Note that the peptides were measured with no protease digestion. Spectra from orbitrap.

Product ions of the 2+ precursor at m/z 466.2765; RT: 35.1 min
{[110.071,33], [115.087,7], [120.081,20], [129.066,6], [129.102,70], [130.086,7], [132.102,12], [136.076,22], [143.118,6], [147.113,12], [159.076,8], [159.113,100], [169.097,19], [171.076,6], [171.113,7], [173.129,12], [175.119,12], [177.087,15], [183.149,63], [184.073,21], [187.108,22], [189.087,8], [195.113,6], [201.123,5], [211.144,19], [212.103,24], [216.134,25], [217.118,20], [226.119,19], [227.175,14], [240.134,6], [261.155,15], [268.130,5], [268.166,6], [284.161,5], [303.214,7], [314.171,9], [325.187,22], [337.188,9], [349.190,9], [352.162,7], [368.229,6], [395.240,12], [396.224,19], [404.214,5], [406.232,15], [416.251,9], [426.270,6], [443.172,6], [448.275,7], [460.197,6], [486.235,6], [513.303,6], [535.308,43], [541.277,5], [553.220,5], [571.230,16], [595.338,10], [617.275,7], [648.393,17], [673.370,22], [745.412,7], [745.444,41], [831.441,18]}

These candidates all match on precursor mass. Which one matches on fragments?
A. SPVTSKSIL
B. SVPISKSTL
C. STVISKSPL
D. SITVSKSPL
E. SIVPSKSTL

SVPISKSTL, listed as B.

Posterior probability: 0.99
Identified fragments:
y1 132.10
y4 448.28
y5 535.31
y6 648.39
y7 745.44
b2 187.11
b3 284.16
b2-18 169.10
a2 159.11
internal SKST 404.21
internal ISKS 416.25
internal PISK 426.27
internal PISKS 513.30